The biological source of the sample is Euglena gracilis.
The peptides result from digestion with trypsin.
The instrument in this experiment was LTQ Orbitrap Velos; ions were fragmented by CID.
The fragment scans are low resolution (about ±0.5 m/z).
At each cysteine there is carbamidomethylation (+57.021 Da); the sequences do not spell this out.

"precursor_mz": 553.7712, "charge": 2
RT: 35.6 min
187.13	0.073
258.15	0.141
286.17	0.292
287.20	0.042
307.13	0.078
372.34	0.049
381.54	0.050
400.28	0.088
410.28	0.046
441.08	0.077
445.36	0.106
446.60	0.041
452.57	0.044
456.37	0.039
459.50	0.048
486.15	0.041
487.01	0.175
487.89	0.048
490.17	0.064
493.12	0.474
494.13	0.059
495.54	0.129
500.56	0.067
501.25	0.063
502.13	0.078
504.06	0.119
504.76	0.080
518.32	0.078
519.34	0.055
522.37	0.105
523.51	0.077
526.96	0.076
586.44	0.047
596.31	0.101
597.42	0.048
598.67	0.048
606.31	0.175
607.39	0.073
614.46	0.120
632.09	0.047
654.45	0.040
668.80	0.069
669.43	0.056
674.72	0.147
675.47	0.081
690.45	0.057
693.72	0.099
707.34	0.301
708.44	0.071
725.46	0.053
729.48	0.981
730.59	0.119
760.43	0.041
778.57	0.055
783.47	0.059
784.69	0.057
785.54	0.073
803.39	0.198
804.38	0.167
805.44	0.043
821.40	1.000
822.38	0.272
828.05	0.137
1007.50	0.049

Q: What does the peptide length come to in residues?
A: The peptide is 9 residues long.

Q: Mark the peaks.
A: [(258.15, "a2+"), (286.17, "b2+"), (307.13, "y2+"), (372.34, "a3+"), (400.28, "b3+"), (493.12, "y4+"), (494.13, "y4+ isotope"), (501.25, "b4+"), (596.31, "b5-H2O+"), (606.31, "y5+"), (607.39, "y5+ isotope"), (614.46, "b5+"), (707.34, "y6+"), (708.44, "y6+ isotope"), (783.47, "b7-NH3+"), (803.39, "y7-H2O+"), (821.40, "y7+"), (822.38, "y7+ isotope"), (1007.50, "y8+")]

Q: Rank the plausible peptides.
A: VWNTLGECK
Conf.: 99%

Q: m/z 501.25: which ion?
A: For m/z 501.25, the assignment is b4+: the first 4 residues (VWNT), charge 1+.